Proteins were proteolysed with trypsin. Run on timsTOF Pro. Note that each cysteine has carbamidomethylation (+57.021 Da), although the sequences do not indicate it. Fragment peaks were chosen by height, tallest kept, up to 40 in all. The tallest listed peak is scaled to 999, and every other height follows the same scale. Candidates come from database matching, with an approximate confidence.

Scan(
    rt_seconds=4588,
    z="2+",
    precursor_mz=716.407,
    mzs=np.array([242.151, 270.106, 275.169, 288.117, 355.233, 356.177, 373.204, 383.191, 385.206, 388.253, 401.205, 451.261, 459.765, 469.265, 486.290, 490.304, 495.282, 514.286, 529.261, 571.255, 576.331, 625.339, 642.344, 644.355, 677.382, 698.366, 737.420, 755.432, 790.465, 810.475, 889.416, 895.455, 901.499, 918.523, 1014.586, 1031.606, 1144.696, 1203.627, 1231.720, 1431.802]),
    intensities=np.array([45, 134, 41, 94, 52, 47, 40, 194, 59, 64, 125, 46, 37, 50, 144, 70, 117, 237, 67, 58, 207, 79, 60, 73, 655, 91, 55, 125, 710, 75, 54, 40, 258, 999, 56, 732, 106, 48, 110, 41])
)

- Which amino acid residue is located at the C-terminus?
  That is lysine (K).

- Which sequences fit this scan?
  AESLLQITSTLAGK - near certain, 99%

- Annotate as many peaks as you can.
  m/z 275.169: y3 +AGK
m/z 388.253: y4 +L
m/z 576.331: y6 +ST
m/z 677.382: y7 +T
m/z 790.465: y8 +I
m/z 918.523: y9 +Q
m/z 459.765: y9++
m/z 1031.606: y10 +L
m/z 1144.696: y11 +L
m/z 1231.720: y12 +S
m/z 288.117: b3 +AES
m/z 401.205: b4 +L
m/z 514.286: b5 +L
m/z 642.344: b6 +Q
m/z 755.432: b7 +I
m/z 901.499: y9-NH3
m/z 1014.586: y10-NH3
m/z 270.106: b3-H2O
m/z 383.191: b4-H2O
m/z 737.420: b7-H2O
m/z 373.204: a4
m/z 486.290: a5
m/z 1431.802: prec
m/z 242.151: internal LQ
m/z 355.233: internal LLQ

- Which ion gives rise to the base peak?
  m/z 918.523 is labelled y9, which refers to the last 9 residues (QITSTLAGK), charge 1+.